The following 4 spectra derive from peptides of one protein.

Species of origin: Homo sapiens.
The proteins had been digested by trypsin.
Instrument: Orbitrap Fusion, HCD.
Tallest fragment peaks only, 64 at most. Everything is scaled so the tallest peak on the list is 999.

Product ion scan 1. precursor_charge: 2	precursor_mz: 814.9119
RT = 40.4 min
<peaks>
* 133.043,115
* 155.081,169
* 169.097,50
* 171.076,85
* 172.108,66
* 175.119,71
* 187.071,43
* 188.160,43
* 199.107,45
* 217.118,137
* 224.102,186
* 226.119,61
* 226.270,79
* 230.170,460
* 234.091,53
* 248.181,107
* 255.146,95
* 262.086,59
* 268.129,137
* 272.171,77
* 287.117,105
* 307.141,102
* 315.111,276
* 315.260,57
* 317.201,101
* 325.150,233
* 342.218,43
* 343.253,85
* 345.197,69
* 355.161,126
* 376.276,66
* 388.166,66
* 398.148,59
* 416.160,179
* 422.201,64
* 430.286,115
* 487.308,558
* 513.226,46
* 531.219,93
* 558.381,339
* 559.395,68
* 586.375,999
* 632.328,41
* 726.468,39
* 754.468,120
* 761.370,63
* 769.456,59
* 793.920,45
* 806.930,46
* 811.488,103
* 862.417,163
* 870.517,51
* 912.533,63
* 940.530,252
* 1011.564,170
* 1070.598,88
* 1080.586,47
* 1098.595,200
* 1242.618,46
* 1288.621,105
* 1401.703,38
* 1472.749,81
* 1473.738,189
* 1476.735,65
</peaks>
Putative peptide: (+229.16)-SLGVPAGEASPGC(+57.02)TP
ID confidence: near certain
Assignments: 217.118 is y2, 531.219 is y5, 317.201 is b1, 430.286 is b2, 487.308 is b3, 586.375 is b4, 754.468 is b6, 811.488 is b7, 940.530 is b8, 1011.564 is b9, 1098.595 is b10, 199.107 is y2-H2O, 416.160 is y4-H2O, 1080.586 is b10-H2O, 558.381 is a4, 726.468 is a6, 912.533 is a8, 1070.598 is a10, 226.119 is int(PAG), 315.111 is int(PGC(+57.02)), 355.161 is int(PAGE), 513.226 is int(PAGEAS), 133.043 is imm. C(cam), 230.170 is intact tag

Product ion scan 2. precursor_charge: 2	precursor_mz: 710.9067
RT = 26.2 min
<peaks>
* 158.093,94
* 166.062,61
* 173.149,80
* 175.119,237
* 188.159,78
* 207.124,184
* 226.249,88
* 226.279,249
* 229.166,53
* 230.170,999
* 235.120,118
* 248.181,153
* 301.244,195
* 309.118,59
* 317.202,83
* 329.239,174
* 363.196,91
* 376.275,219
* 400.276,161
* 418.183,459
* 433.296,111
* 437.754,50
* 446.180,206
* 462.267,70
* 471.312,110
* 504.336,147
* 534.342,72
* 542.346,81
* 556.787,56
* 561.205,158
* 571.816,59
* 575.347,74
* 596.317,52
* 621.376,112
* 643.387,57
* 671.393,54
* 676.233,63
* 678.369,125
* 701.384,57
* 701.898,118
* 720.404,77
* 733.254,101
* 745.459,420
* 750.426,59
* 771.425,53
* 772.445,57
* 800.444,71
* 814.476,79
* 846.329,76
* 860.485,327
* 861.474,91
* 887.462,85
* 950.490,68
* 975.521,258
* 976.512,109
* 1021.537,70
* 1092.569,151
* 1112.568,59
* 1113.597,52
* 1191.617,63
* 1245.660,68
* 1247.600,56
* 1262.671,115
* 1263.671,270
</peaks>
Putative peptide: (+229.16)-VAAAEESTGK(+229.16)
ID confidence: near certain
Assignments: 376.275 is y1, 433.296 is y2, 534.342 is y3, 621.376 is y4, 750.426 is y5, 950.490 is y7, 1021.537 is y8, 1092.569 is y9, 329.239 is b1, 400.276 is b2, 471.312 is b3, 542.346 is b4, 671.393 is b5, 800.444 is b6, 887.462 is b7, 301.244 is a1, 701.898 is prec-H2O^2+, 230.170 is intact tag

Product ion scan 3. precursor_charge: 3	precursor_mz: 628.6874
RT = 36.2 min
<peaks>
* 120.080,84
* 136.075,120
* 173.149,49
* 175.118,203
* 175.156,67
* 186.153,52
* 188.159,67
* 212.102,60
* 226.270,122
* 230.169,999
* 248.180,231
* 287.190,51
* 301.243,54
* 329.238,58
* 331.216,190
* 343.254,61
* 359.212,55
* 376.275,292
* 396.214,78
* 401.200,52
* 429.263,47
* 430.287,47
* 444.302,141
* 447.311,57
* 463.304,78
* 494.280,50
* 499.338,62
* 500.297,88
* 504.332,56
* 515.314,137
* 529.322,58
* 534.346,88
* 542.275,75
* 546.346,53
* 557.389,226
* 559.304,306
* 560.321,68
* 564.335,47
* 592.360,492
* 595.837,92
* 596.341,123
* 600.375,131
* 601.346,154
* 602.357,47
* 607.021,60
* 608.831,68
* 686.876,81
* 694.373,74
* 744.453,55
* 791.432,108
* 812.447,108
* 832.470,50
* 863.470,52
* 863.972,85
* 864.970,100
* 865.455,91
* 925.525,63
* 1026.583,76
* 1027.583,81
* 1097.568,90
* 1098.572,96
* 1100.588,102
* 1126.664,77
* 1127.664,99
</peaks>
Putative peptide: (+229.16)-GAAATPGGLPAPC(+57.02)ASK(+229.16)
ID confidence: near certain
Assignments: 376.275 is y1, 463.304 is y2, 534.346 is y3, 694.373 is y4, 791.432 is y5, 396.214 is y5^2+, 287.190 is b1, 429.263 is b3, 500.297 is b4, 601.346 is b5, 812.447 is b8, 925.525 is b9, 230.169 is intact tag

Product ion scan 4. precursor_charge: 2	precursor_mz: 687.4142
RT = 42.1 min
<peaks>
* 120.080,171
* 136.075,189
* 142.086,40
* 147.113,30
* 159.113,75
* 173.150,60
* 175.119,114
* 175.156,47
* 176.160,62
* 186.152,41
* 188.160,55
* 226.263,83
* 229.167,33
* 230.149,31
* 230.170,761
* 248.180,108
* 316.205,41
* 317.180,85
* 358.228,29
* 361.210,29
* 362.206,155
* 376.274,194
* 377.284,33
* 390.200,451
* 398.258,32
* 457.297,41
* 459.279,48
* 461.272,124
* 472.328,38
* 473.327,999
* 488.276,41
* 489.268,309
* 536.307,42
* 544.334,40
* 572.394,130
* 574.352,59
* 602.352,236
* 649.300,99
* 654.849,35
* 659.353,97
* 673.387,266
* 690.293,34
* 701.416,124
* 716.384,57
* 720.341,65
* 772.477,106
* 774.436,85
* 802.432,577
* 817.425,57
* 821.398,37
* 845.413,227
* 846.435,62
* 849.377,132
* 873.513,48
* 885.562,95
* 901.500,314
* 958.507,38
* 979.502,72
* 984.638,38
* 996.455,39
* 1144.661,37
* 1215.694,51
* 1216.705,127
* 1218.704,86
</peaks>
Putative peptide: (+229.16)-C(+57.02)VLAEVPK(+229.16)
ID confidence: near certain
Assignments: 376.274 is y1, 473.327 is y2, 572.394 is y3, 772.477 is y5, 885.562 is y6, 984.638 is y7, 390.200 is b1, 489.268 is b2, 602.352 is b3, 673.387 is b4, 802.432 is b5, 901.500 is b6, 362.206 is a1, 461.272 is a2, 574.352 is a3, 774.436 is a5, 230.170 is intact tag

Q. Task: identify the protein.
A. Copine-7 (CPNE7, Q9UBL6).

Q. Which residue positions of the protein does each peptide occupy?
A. GAAATPGGLPAPCASK (8-23), VAAAEESTGK (498-507), CVLAEVPK (597-604), SLGVPAGEASPGCTP (619-633).

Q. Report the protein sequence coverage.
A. The covered part amounts to 49 of 633 residues (8%).